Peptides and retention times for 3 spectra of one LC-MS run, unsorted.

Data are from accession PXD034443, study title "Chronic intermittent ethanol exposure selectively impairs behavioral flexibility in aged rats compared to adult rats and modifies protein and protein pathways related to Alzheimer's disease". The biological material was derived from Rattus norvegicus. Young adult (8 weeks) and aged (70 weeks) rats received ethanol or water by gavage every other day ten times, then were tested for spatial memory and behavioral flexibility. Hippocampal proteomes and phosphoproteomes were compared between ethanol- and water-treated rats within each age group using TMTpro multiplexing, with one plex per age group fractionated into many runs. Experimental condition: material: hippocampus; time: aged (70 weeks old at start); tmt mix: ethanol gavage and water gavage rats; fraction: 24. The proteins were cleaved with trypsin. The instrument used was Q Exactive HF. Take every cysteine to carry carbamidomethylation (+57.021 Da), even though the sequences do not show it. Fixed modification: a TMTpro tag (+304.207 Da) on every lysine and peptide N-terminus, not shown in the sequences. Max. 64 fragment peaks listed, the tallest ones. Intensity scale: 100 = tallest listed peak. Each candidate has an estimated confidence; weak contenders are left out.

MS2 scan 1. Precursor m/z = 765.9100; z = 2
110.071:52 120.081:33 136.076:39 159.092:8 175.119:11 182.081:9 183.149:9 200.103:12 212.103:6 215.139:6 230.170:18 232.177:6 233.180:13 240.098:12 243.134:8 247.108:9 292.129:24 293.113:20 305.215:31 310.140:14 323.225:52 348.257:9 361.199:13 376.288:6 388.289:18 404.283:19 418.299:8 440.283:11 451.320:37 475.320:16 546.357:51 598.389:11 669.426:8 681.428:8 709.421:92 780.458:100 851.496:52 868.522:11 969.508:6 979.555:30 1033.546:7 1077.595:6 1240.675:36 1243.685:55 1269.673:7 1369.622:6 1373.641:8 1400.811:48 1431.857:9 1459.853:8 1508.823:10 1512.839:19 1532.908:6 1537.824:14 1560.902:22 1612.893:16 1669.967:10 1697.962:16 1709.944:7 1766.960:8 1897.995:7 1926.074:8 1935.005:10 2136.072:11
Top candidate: VAAYAAQLEQY (very strong, 99%)
Ion assignments: 182.081 is y1, 310.140 is y2, 404.283 is b1, 475.320 is b2, 546.357 is b3, 709.421 is b4, 780.458 is b5, 851.496 is b6, 979.555 is b7, 292.129 is y2-18, 293.113 is y2-17, 376.288 is a1, 681.428 is a4, 136.076 is Y immonium, 305.215 is cleaved tag
RT (min): 84.9

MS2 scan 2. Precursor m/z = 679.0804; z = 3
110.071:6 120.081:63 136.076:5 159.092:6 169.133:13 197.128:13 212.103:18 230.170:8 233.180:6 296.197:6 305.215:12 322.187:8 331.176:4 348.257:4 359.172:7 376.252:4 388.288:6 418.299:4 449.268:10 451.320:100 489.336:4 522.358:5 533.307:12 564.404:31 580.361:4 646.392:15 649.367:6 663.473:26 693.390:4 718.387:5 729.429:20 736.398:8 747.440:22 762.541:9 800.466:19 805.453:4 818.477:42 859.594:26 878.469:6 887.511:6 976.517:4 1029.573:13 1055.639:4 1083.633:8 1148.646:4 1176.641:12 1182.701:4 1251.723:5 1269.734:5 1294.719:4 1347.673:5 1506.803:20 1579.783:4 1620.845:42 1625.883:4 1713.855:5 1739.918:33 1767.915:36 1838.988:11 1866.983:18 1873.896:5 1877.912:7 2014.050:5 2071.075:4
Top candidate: PMLTAPNFPVVIK (very strong, 99%)
Ion assignments: 451.320 is y1, 564.404 is y2, 663.473 is y3, 762.541 is y4, 859.594 is y5, 533.307 is b2, 646.392 is b3, 747.440 is b4, 818.477 is b5, 1029.573 is b7, 1176.641 is b8, 729.429 is b4-18, 800.466 is b5-18, 1148.646 is a8, 169.133 is internal PV-28, 197.128 is internal PV, 212.103 is internal PN, 296.197 is internal PVV, 359.172 is internal PNF, 120.081 is F immonium, 305.215 is cleaved tag
RT (min): 92.8

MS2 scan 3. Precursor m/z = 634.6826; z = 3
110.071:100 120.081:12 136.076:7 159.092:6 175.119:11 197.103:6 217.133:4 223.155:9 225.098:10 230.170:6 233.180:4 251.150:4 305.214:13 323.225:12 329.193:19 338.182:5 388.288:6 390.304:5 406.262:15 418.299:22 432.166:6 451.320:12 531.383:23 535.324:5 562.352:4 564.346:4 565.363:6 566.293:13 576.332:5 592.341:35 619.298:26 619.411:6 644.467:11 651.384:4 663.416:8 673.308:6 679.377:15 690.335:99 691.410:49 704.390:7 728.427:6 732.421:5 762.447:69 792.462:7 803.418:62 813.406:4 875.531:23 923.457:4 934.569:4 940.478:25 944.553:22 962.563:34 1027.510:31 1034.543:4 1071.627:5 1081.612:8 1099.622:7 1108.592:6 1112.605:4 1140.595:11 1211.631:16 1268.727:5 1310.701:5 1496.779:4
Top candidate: TWVALSHIAGLCNR (very strong, 99%)
Ion assignments: 175.119 is y1, 225.098 is y3(2+), 619.298 is y5, 690.335 is y6, 803.418 is y7, 940.478 is y8, 1027.510 is y9, 1140.595 is y10, 1211.631 is y11, 1310.701 is y12, 1496.779 is y13, 406.262 is b1, 592.341 is b2, 691.410 is b3, 762.447 is b4, 875.531 is b5, 962.563 is b6, 1099.622 is b7, 432.166 is y3-17, 673.308 is y6-17, 923.457 is y8-17, 944.553 is b6-18, 1081.612 is b7-18, 564.346 is a2, 663.416 is a3, 934.569 is a6, 1071.627 is a7, 223.155 is internal HI-28, 251.150 is internal HI, 338.182 is internal LSH, 110.071 is H immonium, 159.092 is W immonium, 305.214 is cleaved tag
RT (min): 73.5